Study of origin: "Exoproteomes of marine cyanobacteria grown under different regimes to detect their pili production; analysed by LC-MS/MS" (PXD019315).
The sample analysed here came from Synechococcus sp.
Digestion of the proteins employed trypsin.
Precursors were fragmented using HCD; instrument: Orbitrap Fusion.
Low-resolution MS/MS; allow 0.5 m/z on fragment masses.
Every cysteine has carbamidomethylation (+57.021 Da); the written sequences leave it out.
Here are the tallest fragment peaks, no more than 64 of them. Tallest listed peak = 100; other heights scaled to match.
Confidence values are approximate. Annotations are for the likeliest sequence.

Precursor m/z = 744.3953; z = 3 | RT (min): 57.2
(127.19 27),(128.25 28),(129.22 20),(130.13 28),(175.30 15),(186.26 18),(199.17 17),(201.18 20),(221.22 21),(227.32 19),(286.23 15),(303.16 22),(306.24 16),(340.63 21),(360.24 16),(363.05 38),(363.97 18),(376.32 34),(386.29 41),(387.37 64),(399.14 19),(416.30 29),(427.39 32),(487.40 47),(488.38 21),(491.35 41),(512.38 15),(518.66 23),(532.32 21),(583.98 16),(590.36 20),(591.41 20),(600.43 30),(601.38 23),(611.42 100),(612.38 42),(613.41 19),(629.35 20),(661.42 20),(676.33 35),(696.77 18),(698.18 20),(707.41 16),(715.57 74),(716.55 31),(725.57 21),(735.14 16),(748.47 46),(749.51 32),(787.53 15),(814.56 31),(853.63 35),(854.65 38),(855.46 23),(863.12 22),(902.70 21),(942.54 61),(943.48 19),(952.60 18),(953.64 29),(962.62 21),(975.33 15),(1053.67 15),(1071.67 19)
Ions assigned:
175.30	y1 +R
303.16	y3 +AG
416.30	y4 +L
487.40	y5 +A
600.43	y6 +L
715.57	y7 +D
814.56	y8 +V
942.54	y10 +GA
1071.67	y11 +E
952.60	y19²⁺
227.32	b2 +LL
286.23	y3-NH3
1053.67	y11-H2O
512.38	b5-H2O
611.42	b6-H2O
199.17	a2
629.35	b6 or y13²⁺
612.38	b6-H2O isotope
716.55	y7 isotope
943.48	y10 isotope
Putative IDs: {"LLTAMVTPFDAEGAVDLALAGR": 0.99}
PTMs: none; Molecular formula: C99H163N25O31S; Calculated monoisotopic mass: 2230.1668 Da; Precursor error: -1.2 ppm; Matched intensity: 37%; Backbone bonds with an ion: 11 of 21; Observed mass: 2230.164 Da; Order not shown by the fragments: A4-A11, G13-A14, A20-G21